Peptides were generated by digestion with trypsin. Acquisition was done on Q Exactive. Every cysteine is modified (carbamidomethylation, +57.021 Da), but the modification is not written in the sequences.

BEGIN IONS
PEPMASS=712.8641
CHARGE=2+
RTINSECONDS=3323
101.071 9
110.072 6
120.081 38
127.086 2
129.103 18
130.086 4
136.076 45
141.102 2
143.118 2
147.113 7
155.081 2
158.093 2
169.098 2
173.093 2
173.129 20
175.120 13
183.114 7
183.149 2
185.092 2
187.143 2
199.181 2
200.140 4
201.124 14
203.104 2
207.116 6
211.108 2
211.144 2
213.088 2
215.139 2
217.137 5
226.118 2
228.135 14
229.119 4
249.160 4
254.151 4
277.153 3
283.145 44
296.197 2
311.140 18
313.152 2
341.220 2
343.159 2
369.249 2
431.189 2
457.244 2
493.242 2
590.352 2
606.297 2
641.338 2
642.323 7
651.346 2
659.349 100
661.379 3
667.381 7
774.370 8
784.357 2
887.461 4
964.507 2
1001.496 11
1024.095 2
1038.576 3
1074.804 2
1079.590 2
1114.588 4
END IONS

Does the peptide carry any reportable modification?
No, nothing to report.

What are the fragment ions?
y1 (175.120) | y6 (659.349) | y7 (774.370) | y8 (887.461) | y9 (1001.496) | y10 (1114.588) | b2 (311.140) | b5 (651.346) | y1-17 (158.093) | y6-18 (641.338) | y6-17 (642.323) | a2 (283.145) | int(PA-28) (141.102) | int(AT-18) (155.081) | int(PA) (169.098) | int(AT) (173.093) | int(DP-28) (185.092) | int(LN-28) (200.140) | int(LD-28) (201.124) | int(DP) (213.088) | int(LN) (228.135) | int(LD) (229.119) | int(YL-28) (249.160) | int(YL) (277.153) | int(LNL) (341.220) | int(NLD) (343.159) | Imm-Q (101.071) | Imm-F (120.081) | Imm-Y (136.076)

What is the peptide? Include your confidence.
FYLNLDPATSQR (confidence 99%)